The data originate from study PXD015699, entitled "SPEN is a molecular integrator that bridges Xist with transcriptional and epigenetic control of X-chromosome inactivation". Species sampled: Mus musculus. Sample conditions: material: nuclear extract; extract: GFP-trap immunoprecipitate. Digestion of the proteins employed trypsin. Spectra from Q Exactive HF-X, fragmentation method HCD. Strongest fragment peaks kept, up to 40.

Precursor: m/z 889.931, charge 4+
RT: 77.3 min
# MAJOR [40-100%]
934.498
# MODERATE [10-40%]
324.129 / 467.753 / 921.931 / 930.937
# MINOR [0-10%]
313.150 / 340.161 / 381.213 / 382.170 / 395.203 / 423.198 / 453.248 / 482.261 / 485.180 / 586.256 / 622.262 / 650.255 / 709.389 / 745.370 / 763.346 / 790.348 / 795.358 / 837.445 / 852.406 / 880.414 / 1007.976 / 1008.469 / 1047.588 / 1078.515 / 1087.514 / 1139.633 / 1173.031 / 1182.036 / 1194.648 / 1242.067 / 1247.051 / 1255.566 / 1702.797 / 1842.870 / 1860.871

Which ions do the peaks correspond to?
- y8, 934.498
- y8(2+), 467.753
- b17(2+), 930.937
- b17-H2O(2+), 921.931
- b3, 324.129
- b4, 423.198
- y9, 1047.588
- y6, 709.389
- b23(2+), 1182.036
- b5, 586.256
- b24(2+), 1255.566
- b23-H2O(2+), 1173.031
- y10, 1194.648
- y4, 482.261
- b16(2+), 880.414
- y7, 837.445
- b7, 790.348
- b17, 1860.871
- b14(2+), 795.358
- b19(2+) M+1, 1008.469
- internal-PQN, 340.161
- b17-H2O, 1842.870
- internal-IPQN, 453.248
- y30(3+), 1078.515
- b24-NH3(2+), 1247.051
- y3, 381.213
- b19(2+), 1007.976
- a4, 395.203
- b15, 1702.797
- internal-GTPG, 313.150

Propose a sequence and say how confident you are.
EGHVYGFGLSNYHQLGTPGTGSCFIPQNLTSFK
Conf.: firm, 99%

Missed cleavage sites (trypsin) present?
Zero.